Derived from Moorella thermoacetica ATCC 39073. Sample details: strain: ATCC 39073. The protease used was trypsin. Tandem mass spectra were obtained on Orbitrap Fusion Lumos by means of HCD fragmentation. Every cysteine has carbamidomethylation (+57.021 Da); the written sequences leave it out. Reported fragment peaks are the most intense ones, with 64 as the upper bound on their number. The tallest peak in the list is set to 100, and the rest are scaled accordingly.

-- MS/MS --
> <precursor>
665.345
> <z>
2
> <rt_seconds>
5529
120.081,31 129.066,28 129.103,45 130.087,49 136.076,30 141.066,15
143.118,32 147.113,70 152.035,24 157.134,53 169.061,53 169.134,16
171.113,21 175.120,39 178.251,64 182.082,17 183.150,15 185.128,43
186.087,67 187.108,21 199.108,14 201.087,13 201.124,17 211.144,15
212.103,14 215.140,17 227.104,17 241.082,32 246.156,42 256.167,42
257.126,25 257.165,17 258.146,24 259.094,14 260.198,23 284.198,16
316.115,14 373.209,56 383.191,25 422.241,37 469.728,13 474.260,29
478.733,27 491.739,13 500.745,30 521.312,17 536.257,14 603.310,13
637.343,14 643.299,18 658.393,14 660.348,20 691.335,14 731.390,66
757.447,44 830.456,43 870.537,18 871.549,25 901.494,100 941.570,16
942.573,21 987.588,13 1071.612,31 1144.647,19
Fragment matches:
y(8): 901.494
y(6): 731.390
y(7): 830.456
y(2): 246.156
y(1): 175.120
b(2)-H2O: 241.082
y(5): 660.348
IAV internal: 284.198
b(2): 259.094
b(3): 316.115
Candidate peptides:
* EEGIAVAWLDAR (confidence 0.99)
Chemical formula: C59H92N16O19 | Matched intensity: 21% | Bond coverage: 8 of 11 | Observed mass: 1328.675 Da
Likely co-fragmented peptide: ALAMALGLLTPEK (2+), giving y(1) 147.113, b(2) 185.128, b(3) 256.167, y(3) 373.209, y(4) 474.260, y(7) 757.447, y(8) 870.537, y(9) 941.570